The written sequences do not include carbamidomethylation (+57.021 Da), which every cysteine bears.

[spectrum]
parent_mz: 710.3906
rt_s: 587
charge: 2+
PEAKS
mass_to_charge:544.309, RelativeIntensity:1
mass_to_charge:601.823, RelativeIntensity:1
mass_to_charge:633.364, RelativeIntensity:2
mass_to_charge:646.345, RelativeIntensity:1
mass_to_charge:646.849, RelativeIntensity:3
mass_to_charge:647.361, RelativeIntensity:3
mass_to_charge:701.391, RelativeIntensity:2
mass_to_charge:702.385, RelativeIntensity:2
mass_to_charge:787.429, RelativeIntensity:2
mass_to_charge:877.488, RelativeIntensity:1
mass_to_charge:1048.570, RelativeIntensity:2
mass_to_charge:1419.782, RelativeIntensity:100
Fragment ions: 1048.570: y11, 646.345: y13++, 544.309: b5, 787.429: b8, 601.823: b12++, 701.391: p-H2O++, 1419.782: p
Best candidate: KKDATGSVSQISAK [90%]
Precursor error: -4.4 ppm; Observed mass: 1418.767 Da

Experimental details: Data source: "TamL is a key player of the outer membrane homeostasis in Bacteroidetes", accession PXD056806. This sample is of Flavobacterium johnsoniae origin. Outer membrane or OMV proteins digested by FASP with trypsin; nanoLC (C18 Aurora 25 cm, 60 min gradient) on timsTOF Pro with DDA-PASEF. Sample details: medium: CYE medium. The proteins underwent trypsin digestion. Instrument for these spectra: timsTOF Pro.